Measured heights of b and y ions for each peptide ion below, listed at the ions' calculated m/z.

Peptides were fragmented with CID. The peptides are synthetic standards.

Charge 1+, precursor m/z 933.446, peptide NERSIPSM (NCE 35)
334.143 9 y3
400.194 25 b3
447.227 12 y4
487.226 30 b4
534.259 5 y5
600.310 33 b5
690.360 100 y6
697.363 3 b6
784.395 72 b7
819.403 7 y7

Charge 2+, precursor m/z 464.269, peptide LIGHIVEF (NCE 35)
166.086 52 y1
211.132 4 b4++
227.175 9 b2
295.129 11 y2
317.208 5 b6++
351.184 4 y6++
381.729 48 b7++
394.197 4 y3
407.727 6 y7++
421.256 5 b4
507.281 1 y4
534.340 7 b5
633.408 55 b6
701.362 33 y6
762.451 100 b7
814.446 3 y7

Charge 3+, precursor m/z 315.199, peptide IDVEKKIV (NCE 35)
229.118 4 b2
244.184 3 y4++
308.705 3 y5++
358.239 18 y6++
359.265 1 y3
413.755 2 b7++
415.753 100 y7++

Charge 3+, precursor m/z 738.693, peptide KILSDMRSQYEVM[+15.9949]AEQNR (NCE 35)
242.186 2 b2
289.162 3 y2
355.270 2 b3
382.671 1 y6++
417.220 3 y3
422.739 2 b7++
432.206 3 y7++
442.302 3 b4
466.255 2 b8++
496.727 2 y8++
530.284 2 b9++
546.263 7 y4
557.329 11 b5
578.259 2 y9++
611.816 3 b10++
617.300 13 y5
642.288 4 y10++
676.337 11 b11++
685.804 9 y11++
688.370 6 b6
725.872 9 b12++
764.336 12 y6
799.389 7 b13++
829.375 51 y13++
834.908 4 b14++
844.471 2 b7
863.404 6 y7
886.888 8 y14++
899.429 6 b15++
930.404 32 y15++
931.503 6 b8
963.458 4 b16++
986.946 100 y16++
992.447 5 y8
1020.480 3 b17++
1043.488 73 y17++
1059.562 2 b9
1155.510 2 y9
1283.568 1 y10

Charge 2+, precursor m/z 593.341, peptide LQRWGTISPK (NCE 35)
242.150 2 b2
244.166 37 y2
301.679 2 y6++
331.198 19 y3
371.703 1 b6++
398.251 8 b3
428.245 2 b7++
444.282 2 y4
471.761 3 b8++
472.769 4 y8++
520.288 6 b9++
536.799 10 y9++
545.329 4 y5
584.330 100 b4
602.351 4 y6
641.352 3 b5
742.399 9 b6
788.430 9 y7
855.484 28 b7
942.516 70 b8
944.531 7 y8
1039.568 7 b9

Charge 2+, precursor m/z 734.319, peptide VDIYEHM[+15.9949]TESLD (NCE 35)
247.129 13 y2
328.187 9 b3
334.161 17 y3
379.179 1 b6++
463.203 10 y4
489.198 3 y8++
491.250 5 b4
503.221 4 b8++
564.251 6 y5
567.742 24 b9++
570.729 5 y9++
611.258 88 b10++
620.293 12 b5
627.271 31 y10++
667.800 100 b11++
684.785 4 y11++
711.287 12 y6
757.352 5 b6
848.345 15 y7
904.387 8 b7
977.388 14 y8
1005.435 26 b8
1134.477 91 b9
1140.451 22 y9
1221.509 63 b10
1253.535 4 y10
1334.593 3 b11

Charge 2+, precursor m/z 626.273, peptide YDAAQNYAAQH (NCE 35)
279.098 44 b2
284.135 6 y2
350.135 52 b3
355.172 56 y3
416.191 9 y7++
421.172 26 b4
426.210 74 y4
451.709 7 y8++
487.228 47 y9++
544.741 15 y10++
549.230 45 b5
589.273 60 y5
663.273 18 b6
703.316 100 y6
826.337 26 b7
831.374 82 y7
897.374 30 b8
902.411 61 y8
968.411 5 b9
973.449 51 y9
1088.476 6 y10
1096.469 10 b10

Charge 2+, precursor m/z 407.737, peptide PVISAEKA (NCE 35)
197.128 50 b2
218.150 9 y2
253.134 2 y5++
310.213 25 b3
347.193 2 y3
359.211 9 y7++
363.213 61 b7++
397.245 11 b4
418.230 7 y4
468.282 5 b5
505.262 30 y5
597.324 18 b6
618.346 100 y6
717.414 14 y7
725.419 11 b7

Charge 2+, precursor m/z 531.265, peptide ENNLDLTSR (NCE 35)
175.119 3 y1
244.093 4 b2
262.151 24 y2
358.136 3 b3
363.199 53 y3
409.722 4 y7++
466.743 3 y8++
471.220 10 b4
476.283 39 y4
586.247 4 b5
591.310 100 y5
699.331 3 b6
704.394 10 y6
800.378 3 b7
818.437 12 y7

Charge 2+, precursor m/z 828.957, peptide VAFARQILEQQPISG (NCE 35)
276.155 1 y3
373.208 38 y4
450.277 2 b8++
501.267 16 y5
545.319 4 b5
578.827 4 b10++
629.325 18 y6
642.857 21 b11++
673.378 3 b6
691.383 14 b12++
743.904 4 y13++
747.925 44 b13++
758.368 24 y7
786.462 30 b7
791.441 64 b14++
871.452 20 y8
899.546 53 b8
984.536 2 y9
1028.589 40 b9
1112.595 3 y10
1156.647 44 b10
1268.696 2 y11
1284.706 100 b11

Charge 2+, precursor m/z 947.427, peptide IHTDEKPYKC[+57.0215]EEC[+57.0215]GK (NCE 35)
352.198 6 b3
364.165 8 y3
467.225 18 b4
493.208 5 y4
596.267 17 b5
622.250 2 y5
649.797 3 y10++
714.318 3 y11++
724.362 26 b6
765.848 3 b12++
771.832 3 y12++
782.281 18 y6
821.415 2 b7
822.356 31 y13++
845.864 6 b13++
874.374 16 b14++
890.885 14 y14++
910.376 12 y7
984.479 8 b8
1073.439 5 y8
1112.573 9 b9
1170.492 100 y9
1272.604 2 b10
1298.587 25 y10
1401.647 9 b11
1427.629 28 y11
1530.689 11 b12
1542.656 10 y12
1643.704 12 y13